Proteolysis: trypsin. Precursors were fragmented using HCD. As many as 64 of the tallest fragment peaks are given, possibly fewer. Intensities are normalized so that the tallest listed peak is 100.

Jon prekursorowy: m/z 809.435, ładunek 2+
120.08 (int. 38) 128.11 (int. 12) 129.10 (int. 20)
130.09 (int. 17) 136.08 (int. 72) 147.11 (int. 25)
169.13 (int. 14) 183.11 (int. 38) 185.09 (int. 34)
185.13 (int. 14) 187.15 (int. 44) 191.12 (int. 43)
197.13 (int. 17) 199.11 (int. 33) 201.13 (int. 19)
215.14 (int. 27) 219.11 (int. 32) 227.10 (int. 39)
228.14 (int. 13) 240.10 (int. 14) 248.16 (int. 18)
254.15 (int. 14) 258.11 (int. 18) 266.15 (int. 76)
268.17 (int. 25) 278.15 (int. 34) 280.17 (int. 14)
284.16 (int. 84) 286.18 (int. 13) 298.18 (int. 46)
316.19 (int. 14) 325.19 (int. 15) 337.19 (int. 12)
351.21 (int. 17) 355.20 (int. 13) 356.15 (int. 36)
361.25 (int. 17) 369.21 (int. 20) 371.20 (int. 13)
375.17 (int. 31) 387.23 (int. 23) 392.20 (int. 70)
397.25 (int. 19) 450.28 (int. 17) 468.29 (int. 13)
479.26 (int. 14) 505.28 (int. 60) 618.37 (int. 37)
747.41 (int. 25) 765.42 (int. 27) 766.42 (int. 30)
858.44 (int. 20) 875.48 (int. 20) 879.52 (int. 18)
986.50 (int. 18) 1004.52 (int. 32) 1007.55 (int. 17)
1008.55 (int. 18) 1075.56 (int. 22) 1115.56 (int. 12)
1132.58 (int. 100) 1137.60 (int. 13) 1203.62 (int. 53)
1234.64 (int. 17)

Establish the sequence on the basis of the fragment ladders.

Precursor m/z = 809.435, charge = 2+, neutral mass = 1616.855 Da.

The y ladder begins at 19.018 (water plus a proton) and is read from the C-terminus:
y1 147.11: +128.09 = K
y2 278.15: +131.04 = M
y3 392.20: +114.05 = N
y4 505.28: +113.08 = L/I
y5 618.37: +113.09 = L/I
y6 747.41: +129.04 = E
y7 875.48: +128.07 = Q
y8 1004.52: +129.04 = a gap consistent with E
y9 1075.56: +71.04 = A
y10 1132.58: +57.02 = G
y11 1203.62: +71.04 = A
Subtracting the last y ion from MH+: 414.24 = an open gap

The steps fix <414.24>AGA<129.04>QELLNMK, where a mass stands for residues that they leave open. Each L may be isoleucine.

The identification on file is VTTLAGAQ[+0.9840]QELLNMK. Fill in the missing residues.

Gap 414.24 -> VTTL (414.248)
Gap 129.04 -> Q[+0.9840] (129.043)
Whole peptide: calculated 1616.844 Da, measured 1616.855.

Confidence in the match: secure, 98%
Fragment annotation:
1132.58,y10
284.16,b3-H2O
392.20,y3
505.28,y4
1203.62,y11
298.18,int TTL-H2O
187.15,int TL-CO
183.11,b2-H2O
618.37,y5
278.15,y2
1004.52,y8
375.17,y3-NH3
215.14,int TL
747.41,y6
268.17,int TLA-H2O
147.11,y1
387.23,int TTLA
1075.56,y9
858.44,y7-NH3
129.10,y1-H2O
875.48,y7
397.25,b4-H2O
201.13,b2
986.50,y8-H2O
258.11,int Q[+0.9840]Q
130.09,y1-NH3
197.13,int TL-H2O
316.19,int TTL
185.13,int LA
228.14,int LN
371.20,int QEL
468.29,b5-H2O
286.18,int TLA
1115.56,y10-NH3